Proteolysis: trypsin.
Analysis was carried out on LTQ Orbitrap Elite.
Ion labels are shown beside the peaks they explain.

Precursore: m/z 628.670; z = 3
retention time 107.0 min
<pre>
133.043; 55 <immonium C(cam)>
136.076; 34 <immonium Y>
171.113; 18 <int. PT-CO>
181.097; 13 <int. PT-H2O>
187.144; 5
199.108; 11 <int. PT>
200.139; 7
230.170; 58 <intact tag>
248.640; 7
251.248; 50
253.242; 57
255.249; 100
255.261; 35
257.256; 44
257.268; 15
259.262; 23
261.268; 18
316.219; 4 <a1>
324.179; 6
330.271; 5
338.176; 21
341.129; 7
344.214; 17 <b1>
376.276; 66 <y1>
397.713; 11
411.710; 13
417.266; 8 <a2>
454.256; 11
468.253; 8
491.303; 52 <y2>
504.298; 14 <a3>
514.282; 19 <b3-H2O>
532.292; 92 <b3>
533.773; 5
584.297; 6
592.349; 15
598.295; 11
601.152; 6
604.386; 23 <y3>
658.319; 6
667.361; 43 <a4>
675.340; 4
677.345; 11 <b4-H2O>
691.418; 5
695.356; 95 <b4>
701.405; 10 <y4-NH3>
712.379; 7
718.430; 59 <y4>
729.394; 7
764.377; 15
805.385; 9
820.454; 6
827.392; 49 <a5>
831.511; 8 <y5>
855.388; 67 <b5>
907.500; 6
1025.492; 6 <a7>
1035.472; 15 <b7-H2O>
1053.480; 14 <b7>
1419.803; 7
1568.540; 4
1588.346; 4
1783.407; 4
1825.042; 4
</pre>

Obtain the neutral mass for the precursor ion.
The calculation (m/z − 1.00728) × 3 returns 1882.988 Da.

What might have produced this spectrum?
1. [TMT6plex]-NTSYC[Carbamidomethyl]PTINLDK[TMT6plex] (prob. 99%)

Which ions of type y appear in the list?
y1, y2, y3, y4 and y5.

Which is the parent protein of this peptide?
Large ribosomal subunit protein uL15 (A0A3Q2D335), residues 66 to 77.